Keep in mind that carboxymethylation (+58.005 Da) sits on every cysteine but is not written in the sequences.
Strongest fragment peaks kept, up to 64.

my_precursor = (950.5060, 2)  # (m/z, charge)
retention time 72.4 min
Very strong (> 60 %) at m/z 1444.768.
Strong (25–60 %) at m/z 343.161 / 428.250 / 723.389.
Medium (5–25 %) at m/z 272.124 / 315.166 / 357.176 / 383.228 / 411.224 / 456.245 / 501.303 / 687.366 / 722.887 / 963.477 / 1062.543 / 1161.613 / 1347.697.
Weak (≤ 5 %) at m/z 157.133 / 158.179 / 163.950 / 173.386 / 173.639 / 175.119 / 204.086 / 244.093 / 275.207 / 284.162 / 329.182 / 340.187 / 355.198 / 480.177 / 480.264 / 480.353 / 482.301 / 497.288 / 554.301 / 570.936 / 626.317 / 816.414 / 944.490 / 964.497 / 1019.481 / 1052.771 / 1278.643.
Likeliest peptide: VGDAIPSVVVFEGEPEKK (confident)
Mods: none | Elemental formula: C86H138N20O28 | Mass error: -0.8 ppm | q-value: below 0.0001 | Measured neutral mass: 1898.997 Da
Annotation: 275.207 = y_2 +KK, 501.303 = y_4 +PE, 687.366 = y_6 +GE, 816.414 = y_7 +E, 963.477 = y_8 +F, 1062.543 = y_9 +V, 1161.613 = y_10 +V, 1444.768 = y_13 +PSV, 722.887 = y_13++, 272.124 = b_3 +VGD, 343.161 = b_4 +A, 456.245 = b_5 +I, 315.166 = a_4, 428.250 = a_5, 244.093 = int GDA, 284.162 = int PSV, 355.198 = int PEK, 357.176 = int GDAI, 383.228 = int PSVV, 723.389 = y_13++ 13C

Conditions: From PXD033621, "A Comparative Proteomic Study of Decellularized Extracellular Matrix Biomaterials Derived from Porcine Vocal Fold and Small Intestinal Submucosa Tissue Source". organism=Sus scrofa. Experimental condition: material: vocal fold; treatment: decellularized. The peptides result from digestion with trypsin. Acquisition instrument: Orbitrap Fusion.